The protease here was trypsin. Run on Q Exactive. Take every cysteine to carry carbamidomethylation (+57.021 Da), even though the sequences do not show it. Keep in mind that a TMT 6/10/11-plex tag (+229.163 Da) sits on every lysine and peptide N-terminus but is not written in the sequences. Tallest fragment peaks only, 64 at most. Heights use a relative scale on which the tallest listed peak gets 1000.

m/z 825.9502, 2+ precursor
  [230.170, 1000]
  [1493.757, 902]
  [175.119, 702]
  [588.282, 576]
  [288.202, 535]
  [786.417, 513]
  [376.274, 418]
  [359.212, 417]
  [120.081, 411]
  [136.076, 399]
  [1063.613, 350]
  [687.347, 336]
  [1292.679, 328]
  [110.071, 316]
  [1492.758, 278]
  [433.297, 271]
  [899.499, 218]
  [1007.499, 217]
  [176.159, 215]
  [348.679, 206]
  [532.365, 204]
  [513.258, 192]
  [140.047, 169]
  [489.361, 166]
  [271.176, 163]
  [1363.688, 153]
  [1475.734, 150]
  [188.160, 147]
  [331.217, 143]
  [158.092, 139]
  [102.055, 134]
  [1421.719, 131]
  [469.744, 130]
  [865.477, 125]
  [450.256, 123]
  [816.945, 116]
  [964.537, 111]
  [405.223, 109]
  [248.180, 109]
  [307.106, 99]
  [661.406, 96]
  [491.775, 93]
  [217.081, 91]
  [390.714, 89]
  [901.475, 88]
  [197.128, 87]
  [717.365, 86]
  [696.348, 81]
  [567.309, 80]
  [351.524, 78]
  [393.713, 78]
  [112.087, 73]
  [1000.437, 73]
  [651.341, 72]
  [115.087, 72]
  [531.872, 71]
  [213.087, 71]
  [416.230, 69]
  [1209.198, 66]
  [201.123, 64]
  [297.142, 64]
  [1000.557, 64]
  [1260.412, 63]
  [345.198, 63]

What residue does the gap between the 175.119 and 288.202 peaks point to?
Observed 113.083, residue mass 113.084, matched to leucine or isoleucine (L/I).

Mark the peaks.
[(175.119, "y1+ +R"), (288.202, "y2+ +L"), (651.341, "y5+ +SFE"), (865.477, "y7+ +IT"), (964.537, "y8+ +V"), (1063.613, "y9+ +V"), (1292.679, "y12+ +GGD"), (359.212, "b1+ +E"), (416.230, "b2+ +G"), (588.282, "b4+ +GD"), (687.347, "b5+ +V"), (786.417, "b6+ +V"), (899.499, "b7+ +I"), (1000.557, "b8+ +T"), (1363.688, "b11+ +SFE"), (158.092, "y1-NH3+"), (271.176, "y2-NH3+"), (331.217, "a1+"), (816.945, "p-H2O++"), (102.055, "Imm-E"), (112.087, "Imm-R-NH3"), (120.081, "Imm-F"), (230.170, "cleaved tag")]

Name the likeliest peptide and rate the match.
EGGDVVITSFELR 0.99

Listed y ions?
y1, y2, y5, y7, y8, y9 and y12.